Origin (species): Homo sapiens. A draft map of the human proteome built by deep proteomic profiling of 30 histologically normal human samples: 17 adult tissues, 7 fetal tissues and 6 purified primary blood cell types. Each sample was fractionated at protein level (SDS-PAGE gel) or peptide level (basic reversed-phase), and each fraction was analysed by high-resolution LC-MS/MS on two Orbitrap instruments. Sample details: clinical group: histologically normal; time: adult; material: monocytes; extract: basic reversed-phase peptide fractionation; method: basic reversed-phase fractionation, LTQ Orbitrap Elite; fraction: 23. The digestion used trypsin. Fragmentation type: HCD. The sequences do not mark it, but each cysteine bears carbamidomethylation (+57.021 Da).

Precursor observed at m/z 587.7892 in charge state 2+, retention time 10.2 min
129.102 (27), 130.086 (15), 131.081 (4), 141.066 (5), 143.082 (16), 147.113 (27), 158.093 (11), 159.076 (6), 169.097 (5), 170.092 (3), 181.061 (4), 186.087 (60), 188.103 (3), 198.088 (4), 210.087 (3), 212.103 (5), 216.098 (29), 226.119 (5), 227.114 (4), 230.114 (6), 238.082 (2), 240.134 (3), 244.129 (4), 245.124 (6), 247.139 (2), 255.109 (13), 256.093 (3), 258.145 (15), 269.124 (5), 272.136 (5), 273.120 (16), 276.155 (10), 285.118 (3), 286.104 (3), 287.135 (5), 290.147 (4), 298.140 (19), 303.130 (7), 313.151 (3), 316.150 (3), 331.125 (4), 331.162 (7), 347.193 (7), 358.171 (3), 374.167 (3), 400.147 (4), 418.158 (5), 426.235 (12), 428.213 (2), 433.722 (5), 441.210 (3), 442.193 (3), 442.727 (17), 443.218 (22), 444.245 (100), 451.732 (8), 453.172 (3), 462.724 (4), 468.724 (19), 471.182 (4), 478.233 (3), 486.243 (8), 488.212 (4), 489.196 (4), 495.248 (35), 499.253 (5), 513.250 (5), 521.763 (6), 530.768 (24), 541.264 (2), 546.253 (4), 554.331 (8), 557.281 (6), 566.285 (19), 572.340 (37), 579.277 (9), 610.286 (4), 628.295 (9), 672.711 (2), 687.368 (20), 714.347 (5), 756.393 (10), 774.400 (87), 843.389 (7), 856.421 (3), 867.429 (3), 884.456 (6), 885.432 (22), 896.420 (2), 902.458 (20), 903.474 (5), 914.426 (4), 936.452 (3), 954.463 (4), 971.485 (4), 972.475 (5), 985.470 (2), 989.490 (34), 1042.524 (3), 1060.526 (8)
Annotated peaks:
y1-H2O: 129.102
y1-NH3: 130.086
AS-CO internal: 131.081
AS-H2O internal: 141.066
y1: 147.113
a2: 158.093
AS internal: 159.076
PA internal: 169.097
b2: 186.087
SQ-CO internal: 188.103
SQ-H2O internal: 198.088
SQ internal: 216.098
DK internal: 244.129
a3: 245.124
b3-H2O: 255.109
y2-H2O: 258.145
ASQ-H2O internal: 269.124
b3: 273.120
y2: 276.155
SQS-H2O internal: 285.118
ASQ internal: 287.135
PAE internal: 298.140
SQS internal: 303.130
SDK-H2O internal: 313.151
QSD internal: 331.125
SDK internal: 331.162
y3: 347.193
ASQS internal: 374.167
SQSD internal: 418.158
y4-H2O: 426.235
SDKP internal: 428.213
b9-H2O++: 441.210
y8-H2O++: 442.727
y8-NH3++: 443.218
y4: 444.245
y8++: 451.732
b5-NH3: 471.182
y9-H2O++: 486.243
b5: 488.212
y9++: 495.248
y10-H2O++: 521.763
y10++: 530.768
y5-H2O: 554.331
y5: 572.340
p-NH3++: 579.277
y6: 687.368
y7-H2O: 756.393
y7: 774.400
y8-H2O: 884.456
y8-NH3: 885.432
y8: 902.458
y9-H2O: 971.485
y9: 989.490
y10-H2O: 1042.524
y10: 1060.526
Possible peptides: {"(+43.01)-AASQSDKPAEK": "almost certain"}
Modifications: carbamylation on the N-terminus; Chemical formula: C47H79N15O20; Monoisotopic mass: 1173.5626 Da; Cleavages seen: 10 of 10; Protein match: Ena/VASP-like protein (EVL, Q9UI08); Residues: 281-291; Taxon: Homo sapiens; Neutral mass: 1173.564 Da; Order not fixed by the main ion series: none